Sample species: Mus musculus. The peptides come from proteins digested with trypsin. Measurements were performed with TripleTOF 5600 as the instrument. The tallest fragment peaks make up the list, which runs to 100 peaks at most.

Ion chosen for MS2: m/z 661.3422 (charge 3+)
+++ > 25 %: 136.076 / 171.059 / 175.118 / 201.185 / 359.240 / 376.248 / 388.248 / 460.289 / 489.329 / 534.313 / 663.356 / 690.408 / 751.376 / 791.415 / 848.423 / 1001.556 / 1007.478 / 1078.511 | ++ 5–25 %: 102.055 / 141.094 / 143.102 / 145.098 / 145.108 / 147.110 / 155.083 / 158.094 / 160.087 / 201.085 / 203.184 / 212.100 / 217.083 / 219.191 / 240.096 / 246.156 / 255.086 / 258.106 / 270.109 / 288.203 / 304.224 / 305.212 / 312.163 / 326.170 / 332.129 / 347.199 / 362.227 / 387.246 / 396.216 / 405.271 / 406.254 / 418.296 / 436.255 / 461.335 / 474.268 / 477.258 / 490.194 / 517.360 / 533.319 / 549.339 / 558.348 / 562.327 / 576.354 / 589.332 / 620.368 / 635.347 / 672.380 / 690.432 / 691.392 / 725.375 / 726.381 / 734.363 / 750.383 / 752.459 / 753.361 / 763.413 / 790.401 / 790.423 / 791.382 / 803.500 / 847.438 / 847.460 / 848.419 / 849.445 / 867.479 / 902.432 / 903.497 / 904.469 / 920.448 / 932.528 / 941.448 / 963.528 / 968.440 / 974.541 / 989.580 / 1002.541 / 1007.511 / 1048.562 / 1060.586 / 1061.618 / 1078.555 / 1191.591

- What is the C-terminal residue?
  Arginine, symbol R.

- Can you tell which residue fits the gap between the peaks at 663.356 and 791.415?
  Subtraction gives 128.059, which matches the residue mass of glutamine (Q) (128.059).

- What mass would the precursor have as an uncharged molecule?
  The expression (m/z − 1.00728) × 3 evaluates to 1981.005 Da.

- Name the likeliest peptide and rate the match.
  (itraq8)-TQEQLASEMAELTAR
Confidence in the match: confident

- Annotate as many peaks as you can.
  102.055 imm(E)
158.094 y1-NH3
175.118 y1
246.156 y2
305.212 whole tag
347.199 y3
406.254 b1
460.289 y4
534.313 b2
589.332 y5
663.356 b3
791.415 b4
902.432 y8-H2O
920.448 y8
1007.478 y9
1078.511 y10
1191.591 y11